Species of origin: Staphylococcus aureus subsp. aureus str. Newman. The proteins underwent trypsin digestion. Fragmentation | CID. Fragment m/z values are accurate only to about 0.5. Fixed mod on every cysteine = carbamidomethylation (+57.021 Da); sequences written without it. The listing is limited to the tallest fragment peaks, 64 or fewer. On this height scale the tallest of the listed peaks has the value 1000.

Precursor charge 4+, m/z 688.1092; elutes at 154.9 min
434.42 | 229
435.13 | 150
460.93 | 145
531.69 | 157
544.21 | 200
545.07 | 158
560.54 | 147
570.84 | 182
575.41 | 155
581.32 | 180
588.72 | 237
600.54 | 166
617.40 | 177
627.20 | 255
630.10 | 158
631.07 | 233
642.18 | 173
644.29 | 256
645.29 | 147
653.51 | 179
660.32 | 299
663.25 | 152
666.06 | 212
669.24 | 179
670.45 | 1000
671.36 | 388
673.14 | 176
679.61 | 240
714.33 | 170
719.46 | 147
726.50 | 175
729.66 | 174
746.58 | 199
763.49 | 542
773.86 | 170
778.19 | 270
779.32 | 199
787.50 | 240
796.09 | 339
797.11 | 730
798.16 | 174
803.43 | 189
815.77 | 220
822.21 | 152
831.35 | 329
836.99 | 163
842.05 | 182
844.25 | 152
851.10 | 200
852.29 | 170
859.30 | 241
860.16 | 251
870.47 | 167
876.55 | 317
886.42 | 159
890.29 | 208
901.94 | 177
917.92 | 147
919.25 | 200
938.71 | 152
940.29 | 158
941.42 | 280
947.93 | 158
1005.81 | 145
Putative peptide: ENIQAALEYGAVDTVIDAIDTIVTSK
Match probability: 0.90
Close rivals: none
PTMs: none
Elemental formula: C120H197N29O44
Theoretical neutral mass: 2748.4069 Da
Error: +0.3 ppm
Intensity explained: 12%
Backbone bonds with an ion: 6 of 25
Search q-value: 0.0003
Protein match: Ribitol-5-phosphate cytidylyltransferase 1 (tarI1, Q99WW8)
Precursor neutral mass: 2748.408 Da
Peaks accounted for:
m/z 434.42: y4
m/z 763.49: y7
m/z 831.35: y16²⁺
m/z 876.55: y8
m/z 901.94: b17²⁺
m/z 1005.81: y19²⁺